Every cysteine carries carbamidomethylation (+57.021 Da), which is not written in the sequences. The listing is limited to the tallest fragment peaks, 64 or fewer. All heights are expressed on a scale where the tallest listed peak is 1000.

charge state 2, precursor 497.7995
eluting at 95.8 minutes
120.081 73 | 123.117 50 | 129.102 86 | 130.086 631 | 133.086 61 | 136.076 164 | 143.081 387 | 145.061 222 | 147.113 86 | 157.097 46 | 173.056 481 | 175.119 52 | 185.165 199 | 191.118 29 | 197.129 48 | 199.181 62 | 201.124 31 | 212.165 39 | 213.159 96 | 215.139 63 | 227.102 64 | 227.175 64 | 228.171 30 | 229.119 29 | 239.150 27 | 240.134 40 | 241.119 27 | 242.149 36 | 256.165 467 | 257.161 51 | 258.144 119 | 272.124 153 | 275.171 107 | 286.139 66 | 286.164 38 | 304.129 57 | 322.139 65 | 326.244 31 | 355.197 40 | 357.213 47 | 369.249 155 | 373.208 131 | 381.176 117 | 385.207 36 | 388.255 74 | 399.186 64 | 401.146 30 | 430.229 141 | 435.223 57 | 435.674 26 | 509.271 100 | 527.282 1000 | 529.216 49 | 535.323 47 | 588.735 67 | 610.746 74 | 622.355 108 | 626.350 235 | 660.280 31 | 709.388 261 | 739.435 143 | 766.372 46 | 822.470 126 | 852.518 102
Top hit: [+43.0058]-VLLVPGPEK [0.90]
Mods: carbamylation on the N-terminus
Cleavages seen: 7 of 8
From protein: Synaptic vesicle membrane protein VAT-1 homolog (VAT1, Q99536)
Position in protein: 383-391
Organism: Homo sapiens
Fragment assignments: 147.11 is y1 | 373.21 is y3 | 430.23 is y4 | 527.28 is y5 | 626.35 is y6 | 739.44 is y7 | 852.52 is y8 | 143.08 is b1 | 256.17 is b2 | 369.25 is b3 | 129.10 is y1-H2O | 130.09 is y1-NH3 | 258.14 is y2-H2O | 355.20 is y3-H2O | 509.27 is y5-H2O | 228.17 is a2 | 185.17 is int LV-CO | 197.13 is int VP | 199.18 is int LL-CO | 213.16 is int LV | 227.10 is int PE | 227.18 is int LL | 326.24 is int LLV | 381.18 is int PGPE

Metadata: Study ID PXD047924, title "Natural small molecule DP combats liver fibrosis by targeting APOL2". The sample originates from Homo sapiens. Recorded for this sample: strain: LX-2; material: hepatic stellate cells (live-cell labeling); comparison: 10 µM DP-PT probe versus no-probe control. Digestion: trypsin. Fragmentation was carried out by HCD, with Q Exactive as the instrument.